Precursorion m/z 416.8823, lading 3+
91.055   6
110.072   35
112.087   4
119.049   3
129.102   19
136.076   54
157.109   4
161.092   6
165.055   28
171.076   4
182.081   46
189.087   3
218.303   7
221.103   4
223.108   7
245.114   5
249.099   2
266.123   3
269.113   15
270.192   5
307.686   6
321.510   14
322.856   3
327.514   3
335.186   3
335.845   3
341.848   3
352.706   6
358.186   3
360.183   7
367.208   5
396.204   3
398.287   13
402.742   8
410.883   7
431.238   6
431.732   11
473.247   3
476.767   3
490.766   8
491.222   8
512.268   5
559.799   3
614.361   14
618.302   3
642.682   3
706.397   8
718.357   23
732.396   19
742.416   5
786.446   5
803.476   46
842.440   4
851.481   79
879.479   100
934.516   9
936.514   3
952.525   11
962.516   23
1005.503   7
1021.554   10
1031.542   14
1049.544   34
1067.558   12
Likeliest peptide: RLKTDQHTSY, 0.99
Modifications: none
Molecular formula: C53H85N17O18
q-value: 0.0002
Precursor neutral mass: 1247.625 Da
Residues the ladder does not order: R1-L2, T4-D5
Matched peaks: 182.081 y1 | 269.113 y2 | 270.192 b2 | 398.287 b3 | 614.361 b5 | 307.686 b5++ | 742.416 b6 | 879.479 b7 | 490.766 b8++ | 1067.558 b9 | 431.238 b7-H2O++ | 431.732 b7-NH3++ | 962.516 b8-H2O | 1049.544 b9-H2O | 851.481 a7 | 410.883 precursor-H2O+++ | 161.092 internal-TS-CO | 171.076 internal-TS-H2O | 189.087 internal-TS | 266.123 internal-QH | 110.072 imm. H | 112.087 imm. R-NH3 | 136.076 imm. Y

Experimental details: Species: Homo sapiens. Sample conditions: extract: MHC class I immunoprecipitated peptides. These are peptides measured without any protease digest. Acquisition was done on orbitrap.